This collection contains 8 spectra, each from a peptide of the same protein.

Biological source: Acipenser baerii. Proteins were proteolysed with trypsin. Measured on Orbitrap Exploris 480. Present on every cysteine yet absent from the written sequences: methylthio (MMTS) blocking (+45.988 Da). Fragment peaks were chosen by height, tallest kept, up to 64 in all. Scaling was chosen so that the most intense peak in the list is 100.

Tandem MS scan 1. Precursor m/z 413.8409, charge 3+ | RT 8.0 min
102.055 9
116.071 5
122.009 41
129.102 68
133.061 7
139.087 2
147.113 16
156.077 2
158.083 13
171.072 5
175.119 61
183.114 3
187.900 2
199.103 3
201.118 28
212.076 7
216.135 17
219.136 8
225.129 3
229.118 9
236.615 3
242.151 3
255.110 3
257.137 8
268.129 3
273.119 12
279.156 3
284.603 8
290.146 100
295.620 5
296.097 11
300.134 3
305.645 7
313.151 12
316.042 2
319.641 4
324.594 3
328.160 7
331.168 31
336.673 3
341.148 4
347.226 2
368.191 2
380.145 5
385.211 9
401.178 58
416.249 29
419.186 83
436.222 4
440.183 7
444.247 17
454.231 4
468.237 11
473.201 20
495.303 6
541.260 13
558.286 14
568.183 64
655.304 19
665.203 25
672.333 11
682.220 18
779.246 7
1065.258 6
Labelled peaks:
ion	m/z
y(1)	175.12
y(2)	290.15
y(3)	419.19
y(4)	568.18
y(5)	682.22
b(2)	216.14
b(3)	331.17
b(4)	444.25
b(5)	558.29
b(6)	672.33
b(6) 2+	336.67
y(2)-NH3	273.12
y(3)-H2O	401.18
y(5)-NH3	665.20
y(6)-NH3	779.25
b(3)-H2O	313.15
b(5)-NH3	541.26
b(6)-NH3	655.30
b(6)-NH3 2+	328.16
a(4)	416.25
internal DL	229.12
immonium E	102.06
Peptide matches:
- SKDLNNCEDR: near certain

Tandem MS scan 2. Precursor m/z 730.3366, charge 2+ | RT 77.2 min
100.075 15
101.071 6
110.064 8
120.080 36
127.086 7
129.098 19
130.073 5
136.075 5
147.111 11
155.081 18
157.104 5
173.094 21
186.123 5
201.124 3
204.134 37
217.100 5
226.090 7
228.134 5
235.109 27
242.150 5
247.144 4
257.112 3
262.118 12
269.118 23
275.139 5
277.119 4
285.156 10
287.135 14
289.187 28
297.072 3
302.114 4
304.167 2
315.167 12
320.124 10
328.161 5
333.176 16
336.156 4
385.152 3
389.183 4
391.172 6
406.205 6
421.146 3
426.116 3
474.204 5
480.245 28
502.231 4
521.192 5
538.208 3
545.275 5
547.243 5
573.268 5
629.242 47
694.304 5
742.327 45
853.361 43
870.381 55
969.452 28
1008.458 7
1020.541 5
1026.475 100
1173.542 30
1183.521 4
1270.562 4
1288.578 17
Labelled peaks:
ion	m/z
y(1)	147.11
y(2)	204.13
y(3)	333.18
y(4)	480.25
y(5)	629.24
y(6)	742.33
y(7)	870.38
y(8)	969.45
y(9)	1026.48
y(10)	1173.54
b(2)	173.09
b(3)	287.14
y(2)-H2O	186.12
y(3)-H2O	315.17
y(7)-NH3	853.36
y(9)-H2O	1008.46
y(11)-NH3	1270.56
b(2)-H2O	155.08
b(6)-NH3	573.27
internal VQ	228.13
internal QL	242.15
internal NF	262.12
internal FE	277.12
internal GVQ	285.16
internal CF	297.07
internal FGV	304.17
internal CFE	426.12
immonium Q	101.07
immonium F	120.08
Peptide matches:
- ATNFGVQLCFEGK: near certain

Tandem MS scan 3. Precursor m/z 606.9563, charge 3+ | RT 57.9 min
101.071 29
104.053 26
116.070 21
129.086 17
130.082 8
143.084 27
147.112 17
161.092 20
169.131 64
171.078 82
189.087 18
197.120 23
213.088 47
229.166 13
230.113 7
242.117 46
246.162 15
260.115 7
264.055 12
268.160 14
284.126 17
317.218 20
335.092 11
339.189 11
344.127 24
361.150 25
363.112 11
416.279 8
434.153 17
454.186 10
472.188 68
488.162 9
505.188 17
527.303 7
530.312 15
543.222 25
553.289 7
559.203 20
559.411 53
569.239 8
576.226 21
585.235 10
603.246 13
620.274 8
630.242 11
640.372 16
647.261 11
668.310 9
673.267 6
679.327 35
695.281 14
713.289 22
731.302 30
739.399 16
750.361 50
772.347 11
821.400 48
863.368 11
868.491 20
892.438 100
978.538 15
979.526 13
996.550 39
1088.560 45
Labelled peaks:
ion	m/z
y(1)	147.11
y(3)	317.22
y(6)	679.33
y(7)	750.36
y(8)	821.40
y(9)	892.44
y(11)	1088.56
b(2)	189.09
b(6)	603.25
b(7)	731.30
b(2)-H2O	171.08
b(6)-H2O	585.24
b(7)-H2O	713.29
a(2)	161.09
internal PD	213.09
internal APD	284.13
internal PDM	344.13
internal ACNV	434.15
internal PDMQ	472.19
internal PDMQP	569.24
internal PDMQPV	668.31
immonium Q	101.07
immonium M	104.05
Peptide matches:
- STAPDMQPVAAACNVAVK: near certain

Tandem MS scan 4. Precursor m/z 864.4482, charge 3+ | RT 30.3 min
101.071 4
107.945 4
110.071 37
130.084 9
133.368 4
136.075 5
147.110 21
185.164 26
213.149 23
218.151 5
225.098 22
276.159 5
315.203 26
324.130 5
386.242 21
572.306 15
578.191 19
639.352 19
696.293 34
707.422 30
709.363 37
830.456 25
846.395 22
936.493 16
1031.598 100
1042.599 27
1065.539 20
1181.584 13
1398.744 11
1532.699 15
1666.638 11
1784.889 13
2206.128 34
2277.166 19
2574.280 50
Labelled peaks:
ion	m/z
y(1)	147.11
y(2)	218.15
y(3)	315.20
y(4)	386.24
y(6)	572.31
y(7)	709.36
y(9)	936.49
y(10)	1065.54
b(7)	830.46
b(9)	1042.60
b(12)	1398.74
b(19)	2206.13
b(20)	2277.17
y(14)-NH3	1532.70
y(21)-NH3 2+	1181.58
a(2)	185.16
internal HAD	324.13
immonium Q	101.07
immonium H	110.07
Peptide matches:
- IVETLHHLVQNNQEQVHADAPAK: near certain

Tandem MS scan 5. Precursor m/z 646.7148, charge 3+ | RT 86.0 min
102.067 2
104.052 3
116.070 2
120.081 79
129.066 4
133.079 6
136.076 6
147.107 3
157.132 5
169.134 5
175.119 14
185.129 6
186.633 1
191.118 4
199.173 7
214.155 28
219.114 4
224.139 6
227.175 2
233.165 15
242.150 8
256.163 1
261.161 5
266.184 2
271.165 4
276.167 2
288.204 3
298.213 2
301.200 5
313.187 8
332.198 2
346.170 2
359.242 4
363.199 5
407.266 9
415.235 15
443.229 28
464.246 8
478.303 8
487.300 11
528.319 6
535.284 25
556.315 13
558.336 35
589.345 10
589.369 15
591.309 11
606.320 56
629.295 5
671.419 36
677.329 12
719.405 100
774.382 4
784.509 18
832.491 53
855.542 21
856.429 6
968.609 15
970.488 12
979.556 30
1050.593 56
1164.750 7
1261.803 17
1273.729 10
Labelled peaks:
ion	m/z
y(1)	175.12
y(2)	288.20
y(3)	359.24
y(4)	487.30
y(5)	558.34
y(6)	671.42
y(7)	784.51
y(8)	855.54
y(9)	968.61
y(11)	1164.75
y(12)	1261.80
b(2)	261.16
b(6)	677.33
b(7)	774.38
a(2)	233.17
internal LAI	298.21
internal PPVL	407.27
internal PPVLA	478.30
immonium M	104.05
immonium F	120.08
Peptide matches:
- FLGDLMPPVLAIIAQAIR: near certain
Probable co-eluting peptide: QIAFILAATSTR/2 at m/z 646.37, with b(2) 242.15, y(2) 276.17, b(3) 313.19, y(3) 363.20, y(4) 464.25, y(5) 535.28, y(6) 606.32, y(7) 719.41, y(8) 832.49, y(9) 979.56, y(10) 1050.59

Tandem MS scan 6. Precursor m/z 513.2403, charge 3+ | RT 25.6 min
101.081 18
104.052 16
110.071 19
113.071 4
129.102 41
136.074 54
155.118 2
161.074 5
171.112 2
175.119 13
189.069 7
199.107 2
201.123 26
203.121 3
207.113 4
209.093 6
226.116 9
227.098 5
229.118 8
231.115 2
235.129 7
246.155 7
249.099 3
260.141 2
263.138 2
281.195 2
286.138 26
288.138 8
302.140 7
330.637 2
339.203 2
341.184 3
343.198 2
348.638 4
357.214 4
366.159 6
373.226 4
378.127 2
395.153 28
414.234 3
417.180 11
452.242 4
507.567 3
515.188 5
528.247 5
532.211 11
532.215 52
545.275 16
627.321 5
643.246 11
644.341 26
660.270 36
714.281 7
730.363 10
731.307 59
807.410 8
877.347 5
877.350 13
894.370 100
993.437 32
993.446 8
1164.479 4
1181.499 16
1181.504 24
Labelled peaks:
ion	m/z
y(1)	175.12
y(2)	246.16
y(3)	395.15
y(4)	532.21
y(5)	660.27
y(5) 2+	330.64
y(6)	731.31
y(6) 2+	366.16
y(7)	894.37
y(8)	993.44
y(10)	1181.50
b(3)	357.21
b(4)	414.23
b(5)	545.28
b(6)	644.34
b(7)	807.41
y(3)-NH3	378.13
y(4)-NH3	515.19
y(5)-NH3	643.25
y(6)-NH3	714.28
y(7)-NH3	877.35
y(10)-NH3	1164.48
b(2)-H2O	226.12
b(3)-H2O	339.20
b(4)-NH3 2+	199.11
b(5)-NH3	528.25
b(6)-NH3	627.32
p-NH3 3+	507.57
internal GM-CO	161.07
internal IG	171.11
internal GM	189.07
internal DI-CO	201.12
internal MV-CO	203.12
internal DI	229.12
internal MV	231.12
internal VY	263.14
internal DIG	286.14
internal GMV	288.14
internal DIGM	417.18
immonium M	104.05
immonium H	110.07
immonium Y	136.07
Peptide matches:
- KDIGMVYAQHCAR: near certain

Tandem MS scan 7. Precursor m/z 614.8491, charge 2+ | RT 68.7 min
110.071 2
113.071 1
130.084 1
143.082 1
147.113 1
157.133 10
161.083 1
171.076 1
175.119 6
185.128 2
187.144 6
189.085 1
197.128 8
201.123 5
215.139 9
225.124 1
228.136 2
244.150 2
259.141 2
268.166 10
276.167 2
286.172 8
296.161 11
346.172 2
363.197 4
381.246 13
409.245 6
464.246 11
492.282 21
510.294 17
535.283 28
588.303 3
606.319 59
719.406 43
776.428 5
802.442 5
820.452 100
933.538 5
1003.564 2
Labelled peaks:
ion	m/z
y(1)	175.12
y(2)	276.17
y(3)	363.20
y(4)	464.25
y(5)	535.28
y(6)	606.32
y(7)	719.41
y(8)	820.45
y(9)	933.54
b(2)	225.12
b(3)	296.16
b(4)	409.25
b(5)	510.29
y(2)-NH3	259.14
y(3)-NH3	346.17
y(8)-H2O	802.44
b(5)-H2O	492.28
a(2)	197.13
a(3)	268.17
internal AA	143.08
internal IA-CO	157.13
internal TS-H2O	171.08
internal IA	185.13
internal IT-CO	187.14
internal TS	189.09
internal IT	215.14
Peptide matches:
- [Gln->pyro-Glu]-QIAITLAATSTR: near certain

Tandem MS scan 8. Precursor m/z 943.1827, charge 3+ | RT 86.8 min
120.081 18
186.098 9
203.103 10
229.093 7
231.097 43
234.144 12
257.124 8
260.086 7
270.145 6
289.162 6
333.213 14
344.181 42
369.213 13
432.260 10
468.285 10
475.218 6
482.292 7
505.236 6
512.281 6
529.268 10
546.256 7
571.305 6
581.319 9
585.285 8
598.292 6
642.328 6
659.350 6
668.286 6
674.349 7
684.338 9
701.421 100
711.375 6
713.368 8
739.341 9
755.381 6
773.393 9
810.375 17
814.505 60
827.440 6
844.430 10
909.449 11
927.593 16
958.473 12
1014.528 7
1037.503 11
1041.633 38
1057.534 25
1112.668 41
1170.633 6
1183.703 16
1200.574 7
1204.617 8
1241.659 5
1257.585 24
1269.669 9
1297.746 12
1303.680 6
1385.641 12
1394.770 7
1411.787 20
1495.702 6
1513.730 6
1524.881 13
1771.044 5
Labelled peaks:
ion	m/z
y(2)	234.14
y(3)	333.21
y(7)	701.42
y(8)	814.51
y(9)	927.59
y(10)	1041.63
y(11)	1112.67
y(12)	1183.70
y(13)	1297.75
y(14)	1411.79
y(15)	1524.88
y(17)	1771.04
b(2)	231.10
b(3)	344.18
b(4)	475.22
b(5)	546.26
b(8)	773.39
b(9)	844.43
b(10)	958.47
b(11)	1057.53
b(12)	1204.62
b(13)	1303.68
y(14)-NH3	1394.77
b(7)-H2O	684.34
b(8)-H2O	755.38
a(2)	203.10
internal NN	229.09
internal AAN	257.12
internal PTA	270.15
internal PTAV	369.21
internal PTAVV	468.29
immonium F	120.08
Peptide matches:
- TELMAGVAANVFVINNAANILPTAVVSK: near certain

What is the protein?
Vitellogenin (EOD39_12989, A0A662YPP2, Acipenser ruthenus).